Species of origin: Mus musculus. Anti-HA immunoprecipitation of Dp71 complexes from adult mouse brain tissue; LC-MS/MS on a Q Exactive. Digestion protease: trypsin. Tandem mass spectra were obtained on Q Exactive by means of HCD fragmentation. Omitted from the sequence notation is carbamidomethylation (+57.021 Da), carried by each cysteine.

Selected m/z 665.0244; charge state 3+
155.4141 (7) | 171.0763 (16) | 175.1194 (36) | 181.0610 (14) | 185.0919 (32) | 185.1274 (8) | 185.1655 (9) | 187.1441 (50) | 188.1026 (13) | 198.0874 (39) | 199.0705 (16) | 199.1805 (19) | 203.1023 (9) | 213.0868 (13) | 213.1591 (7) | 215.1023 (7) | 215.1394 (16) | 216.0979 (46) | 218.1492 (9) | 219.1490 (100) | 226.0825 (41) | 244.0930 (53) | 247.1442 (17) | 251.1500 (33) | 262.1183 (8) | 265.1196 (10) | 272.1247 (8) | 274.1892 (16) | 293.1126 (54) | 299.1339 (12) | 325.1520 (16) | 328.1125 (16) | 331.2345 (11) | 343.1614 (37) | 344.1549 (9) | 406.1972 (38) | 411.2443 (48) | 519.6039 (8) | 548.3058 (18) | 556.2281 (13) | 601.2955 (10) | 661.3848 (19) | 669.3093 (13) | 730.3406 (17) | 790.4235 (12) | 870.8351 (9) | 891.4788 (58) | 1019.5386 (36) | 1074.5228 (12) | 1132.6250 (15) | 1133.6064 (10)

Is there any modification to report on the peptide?
No.

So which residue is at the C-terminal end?
Residue: arginine (R).

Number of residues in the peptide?
Length: 16 residues.

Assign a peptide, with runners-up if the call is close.
QDVIYELIQTELHHVR
Conf.: confident
Could also be: n/a

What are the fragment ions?
891.4788 y7 | 293.1126 YE internal | 244.0930 b2 | 411.2443 y3 | 216.0979 a2 | 226.0825 b2-H2O | 406.1972 IYE internal | 343.1614 b3 | 175.1194 y1 | 1019.5386 y8 | 251.1500 LH internal | 661.3848 y5 | 548.3058 y4 | 730.3406 b6-H2O | 274.1892 y2 | 325.1520 b3-H2O | 1132.6250 y9 | 790.4235 y6 | 265.1196 YE-CO internal | 601.2955 b5-H2O | 185.1655 VI-CO internal | 213.1591 VI internal | 215.1023 DV internal

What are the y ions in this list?
y1, y2, y3, y4, y5, y6, y7, y8 and y9.

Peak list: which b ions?
b2 and b3.